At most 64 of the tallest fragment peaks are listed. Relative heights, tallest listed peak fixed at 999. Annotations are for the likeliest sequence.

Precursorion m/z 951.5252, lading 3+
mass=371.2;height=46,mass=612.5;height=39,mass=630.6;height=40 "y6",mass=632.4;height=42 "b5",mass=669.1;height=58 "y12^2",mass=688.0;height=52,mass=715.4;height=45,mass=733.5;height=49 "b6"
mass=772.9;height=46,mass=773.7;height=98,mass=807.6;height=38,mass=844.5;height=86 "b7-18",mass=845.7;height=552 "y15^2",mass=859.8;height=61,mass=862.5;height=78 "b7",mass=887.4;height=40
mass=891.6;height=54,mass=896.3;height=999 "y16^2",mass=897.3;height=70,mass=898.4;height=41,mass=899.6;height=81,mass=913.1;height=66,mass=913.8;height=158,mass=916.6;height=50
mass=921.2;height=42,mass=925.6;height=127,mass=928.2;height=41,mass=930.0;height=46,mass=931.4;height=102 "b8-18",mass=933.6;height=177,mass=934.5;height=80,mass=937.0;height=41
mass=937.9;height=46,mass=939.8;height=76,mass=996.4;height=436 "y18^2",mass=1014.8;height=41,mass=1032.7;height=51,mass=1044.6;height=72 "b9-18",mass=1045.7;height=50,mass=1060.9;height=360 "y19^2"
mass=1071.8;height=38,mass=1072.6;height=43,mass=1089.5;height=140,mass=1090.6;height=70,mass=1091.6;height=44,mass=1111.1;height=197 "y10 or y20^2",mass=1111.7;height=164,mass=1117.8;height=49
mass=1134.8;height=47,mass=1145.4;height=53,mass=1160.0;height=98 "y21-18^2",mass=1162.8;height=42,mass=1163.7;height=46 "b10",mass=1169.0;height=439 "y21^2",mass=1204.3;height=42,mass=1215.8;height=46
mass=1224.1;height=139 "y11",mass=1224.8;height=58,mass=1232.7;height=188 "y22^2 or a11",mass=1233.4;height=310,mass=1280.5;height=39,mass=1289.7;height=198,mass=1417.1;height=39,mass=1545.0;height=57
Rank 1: (+57.02)-MSIQDTESITPQQLINIRPVIASIK 0.70

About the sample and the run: Organism: Staphylococcus aureus subsp. aureus str. Newman. Proteins were digested with trypsin. Fragmentation used: CID. Expect fragment mass errors of up to 0.5 m/z.